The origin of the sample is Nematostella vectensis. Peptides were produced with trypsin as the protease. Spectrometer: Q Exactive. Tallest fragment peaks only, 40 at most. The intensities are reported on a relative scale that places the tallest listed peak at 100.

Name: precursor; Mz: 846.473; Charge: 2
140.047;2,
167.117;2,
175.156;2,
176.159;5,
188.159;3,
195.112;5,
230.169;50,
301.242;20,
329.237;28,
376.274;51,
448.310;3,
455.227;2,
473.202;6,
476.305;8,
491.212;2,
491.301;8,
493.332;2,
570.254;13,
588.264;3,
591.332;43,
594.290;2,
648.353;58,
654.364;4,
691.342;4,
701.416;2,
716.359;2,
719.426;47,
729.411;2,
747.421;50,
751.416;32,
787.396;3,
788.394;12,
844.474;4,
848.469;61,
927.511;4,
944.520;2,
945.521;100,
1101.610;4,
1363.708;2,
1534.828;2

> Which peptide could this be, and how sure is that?
[TMT6plex]-VFDGVPPPYDK[TMT6plex]
How sure: 99%

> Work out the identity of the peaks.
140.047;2 none,
167.117;2 internal PP-CO,
175.156;2 none,
176.159;5 none,
188.159;3 none,
195.112;5 internal PP,
230.169;50 tag ion,
301.242;20 a1,
329.237;28 b1,
376.274;51 y1,
448.310;3 a2,
455.227;2 internal PPPY,
473.202;6 internal PPYD,
476.305;8 b2,
491.212;2 none,
491.301;8 y2,
493.332;2 none,
570.254;13 internal PPPYD,
588.264;3 none,
591.332;43 b3,
594.290;2 none,
648.353;58 b4,
654.364;4 y3,
691.342;4 none,
701.416;2 none,
716.359;2 none,
719.426;47 a5,
729.411;2 b5-H2O,
747.421;50 b5,
751.416;32 y4,
787.396;3 none,
788.394;12 none,
844.474;4 b6,
848.469;61 y5,
927.511;4 y6-H2O,
944.520;2 none,
945.521;100 y6,
1101.610;4 y8,
1363.708;2 y10,
1534.828;2 none

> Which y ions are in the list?
y1, y2, y3, y4, y5, y6, y8 and y10.